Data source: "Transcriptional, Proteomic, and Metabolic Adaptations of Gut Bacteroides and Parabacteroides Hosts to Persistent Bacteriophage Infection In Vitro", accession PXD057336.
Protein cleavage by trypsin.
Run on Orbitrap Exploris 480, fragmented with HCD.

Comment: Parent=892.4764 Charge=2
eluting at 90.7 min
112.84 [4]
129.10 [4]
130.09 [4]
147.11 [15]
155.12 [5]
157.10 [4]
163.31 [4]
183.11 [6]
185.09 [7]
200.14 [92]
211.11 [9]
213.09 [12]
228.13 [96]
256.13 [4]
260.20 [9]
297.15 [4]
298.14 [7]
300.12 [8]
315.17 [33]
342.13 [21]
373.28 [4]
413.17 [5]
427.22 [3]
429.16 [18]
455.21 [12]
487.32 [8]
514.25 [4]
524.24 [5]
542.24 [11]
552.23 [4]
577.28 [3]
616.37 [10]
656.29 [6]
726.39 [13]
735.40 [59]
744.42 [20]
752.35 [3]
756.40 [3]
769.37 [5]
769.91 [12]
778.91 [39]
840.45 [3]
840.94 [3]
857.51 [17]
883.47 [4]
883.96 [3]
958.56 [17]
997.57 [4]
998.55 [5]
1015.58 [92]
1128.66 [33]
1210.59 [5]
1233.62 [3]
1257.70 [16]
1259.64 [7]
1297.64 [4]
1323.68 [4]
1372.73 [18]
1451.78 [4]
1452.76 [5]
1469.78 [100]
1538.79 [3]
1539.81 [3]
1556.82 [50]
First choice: NISPDELGTLQENLIK
Probability correct: 99%
PTMs: none | Molecular formula: C77H130N20O28 | Error: +1.1 ppm | Bonds covered: 14 of 15 | Measured neutral mass: 1782.938 Da | Order taken from the database: N1-I2
Fragment assignments:
mz,ion
147.11,y1
260.20,y2
373.28,y3
487.32,y4
616.37,y5
744.42,y6
857.51,y7
958.56,y8
1015.58,y9
1128.66,y10
1257.70,y11
1372.73,y12
1469.78,y13
735.40,y13(2+)
1556.82,y14
778.91,y14(2+)
228.13,b2
315.17,b3
656.29,b6
769.37,b7
1297.64,b12
129.10,y1-18
130.09,y1-17
997.57,y9-18
998.55,y9-17
1451.78,y13-18
1452.76,y13-17
726.39,y13-18(2+)
769.91,y14-18(2+)
211.11,b2-17
297.15,b3-18
298.14,b3-17
752.35,b7-17
200.14,a2
883.47,precursor-18(2+)
883.96,precursor-17(2+)
157.10,internal SP-28
185.09,internal SP
213.09,internal PD
300.12,internal SPD
342.13,internal PDE
429.16,internal SPDE
455.21,internal PDEL